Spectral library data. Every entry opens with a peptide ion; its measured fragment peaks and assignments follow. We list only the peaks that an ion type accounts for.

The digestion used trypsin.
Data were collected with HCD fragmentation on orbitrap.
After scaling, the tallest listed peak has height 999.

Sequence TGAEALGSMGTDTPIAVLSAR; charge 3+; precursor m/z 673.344
peak(159.0764, 189) b2
peak(175.1188, 135) y1
peak(183.1491, 270) int. PI-CO
peak(211.1419, 91) int. PI
peak(230.1139, 116) b3
peak(282.1808, 119) int. PIA
peak(333.1888, 238) y3
peak(413.7604, 378) y8 2+
peak(446.2712, 300) y4
peak(525.2629, 109) b6-H2O
peak(543.2762, 140) b6
peak(545.3395, 367) y5
peak(616.3771, 958) y6
peak(821.4351, 170) y17-H2O 2+
peak(826.5107, 999) y8
Certainty: 99%